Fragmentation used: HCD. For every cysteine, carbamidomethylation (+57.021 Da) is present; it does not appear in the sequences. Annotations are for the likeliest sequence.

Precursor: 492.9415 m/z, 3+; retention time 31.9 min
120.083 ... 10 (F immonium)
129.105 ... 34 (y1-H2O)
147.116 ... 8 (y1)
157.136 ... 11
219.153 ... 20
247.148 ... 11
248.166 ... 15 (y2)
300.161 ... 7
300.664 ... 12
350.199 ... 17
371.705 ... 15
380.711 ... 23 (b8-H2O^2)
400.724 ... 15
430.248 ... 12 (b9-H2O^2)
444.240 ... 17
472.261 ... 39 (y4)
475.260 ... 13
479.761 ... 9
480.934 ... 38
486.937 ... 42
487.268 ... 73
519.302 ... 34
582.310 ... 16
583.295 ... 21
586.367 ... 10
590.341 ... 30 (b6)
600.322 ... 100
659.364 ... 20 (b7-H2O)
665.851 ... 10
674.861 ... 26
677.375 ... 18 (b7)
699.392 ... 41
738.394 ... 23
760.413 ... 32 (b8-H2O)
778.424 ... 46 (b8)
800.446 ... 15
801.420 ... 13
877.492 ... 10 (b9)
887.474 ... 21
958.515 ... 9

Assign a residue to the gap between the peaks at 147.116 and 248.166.
Subtraction gives 101.050, which matches the residue mass of threonine (T) (101.048).

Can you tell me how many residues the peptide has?
It has 14 residues.

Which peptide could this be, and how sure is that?
- KGFSLGSTVKSHTK (confidence 0.99)

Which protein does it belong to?
Guanylate-binding protein 3 (GBP3, Q9H0R5), residues 63 to 76.